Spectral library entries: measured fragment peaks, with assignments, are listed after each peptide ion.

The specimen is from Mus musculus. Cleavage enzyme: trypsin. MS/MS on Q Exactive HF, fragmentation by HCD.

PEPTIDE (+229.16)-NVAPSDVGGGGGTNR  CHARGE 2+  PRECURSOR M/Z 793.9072
136.076 58
158.092 67 y1-NH3
173.149 61
175.119 270 y1
176.160 82
188.160 188
213.920 510
213.927 200
230.170 825 whole tag
230.176 72
248.181 206
255.109 61
272.135 70 y2-NH3
273.213 53
289.162 83 y2
300.119 152 int. PSD
301.423 191
316.218 329 a1
344.212 999 b1
371.193 48
373.183 64 y3-NH3
395.167 56
415.286 430 a2
442.298 77
443.281 787 b2
486.323 70 a3
514.319 604 b3
561.274 70 y6
675.316 138 y8
730.393 48
757.357 62 y9-NH3
774.385 966 y9
813.432 316 b6
889.413 51 y10
1073.496 382 y12
1144.533 131 y13
1357.647 52
1428.678 66
1429.682 176
1431.690 78
Confidence: very high

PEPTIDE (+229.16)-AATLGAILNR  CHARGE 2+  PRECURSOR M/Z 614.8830
120.081 80
158.092 170 y1-NH3
175.119 544 y1
186.153 63
188.160 91
210.020 70
230.170 999 whole tag
230.176 78
248.181 509
262.151 69
272.135 160 y2-NH3
273.212 230 a1
301.206 498 b1
301.423 791
301.433 138
323.908 105
344.250 69 a2
363.830 487
372.244 95 b2
372.280 183
400.275 292
413.849 60
423.833 331
430.815 61
443.728 57
473.292 88 b3
519.348 104
547.343 218
554.721 82
586.376 92 b4
590.235 60
592.870 88
643.398 429 b5
686.438 88 a6
714.434 657 b6
730.239 253
730.281 156
827.517 250 b7
857.518 87 y8
1070.628 281
Confidence: very high